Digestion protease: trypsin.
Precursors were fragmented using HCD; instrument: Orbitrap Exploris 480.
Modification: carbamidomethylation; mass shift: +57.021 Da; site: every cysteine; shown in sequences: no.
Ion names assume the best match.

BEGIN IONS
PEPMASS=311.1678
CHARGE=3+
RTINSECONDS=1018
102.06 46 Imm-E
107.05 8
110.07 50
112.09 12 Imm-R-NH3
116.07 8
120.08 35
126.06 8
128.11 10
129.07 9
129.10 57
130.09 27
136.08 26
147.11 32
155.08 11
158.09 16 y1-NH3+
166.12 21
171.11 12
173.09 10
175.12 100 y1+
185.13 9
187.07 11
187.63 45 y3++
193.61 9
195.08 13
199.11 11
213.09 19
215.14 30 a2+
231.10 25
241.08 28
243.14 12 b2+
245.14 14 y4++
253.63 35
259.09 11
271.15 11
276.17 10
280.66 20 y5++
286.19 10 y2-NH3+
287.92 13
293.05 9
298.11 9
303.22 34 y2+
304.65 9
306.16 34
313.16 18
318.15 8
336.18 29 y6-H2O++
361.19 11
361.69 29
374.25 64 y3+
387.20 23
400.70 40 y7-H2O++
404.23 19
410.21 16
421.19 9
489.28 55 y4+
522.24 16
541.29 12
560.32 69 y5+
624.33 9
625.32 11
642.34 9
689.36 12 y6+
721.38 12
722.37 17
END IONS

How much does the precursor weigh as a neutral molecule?
930.482 Da, obtained as 3 × (m/z − 1.00728).

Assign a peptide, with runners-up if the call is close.
LEEADAKR
Assignment confidence: 99%
Other possibilities: -

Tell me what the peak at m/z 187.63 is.
At m/z 187.63: y3++, corresponding to the last 3 residues (AKR), charge 2+.

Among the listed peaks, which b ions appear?
b2.

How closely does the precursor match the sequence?
theoretical_mz=311.1663; error=+4.8 ppm.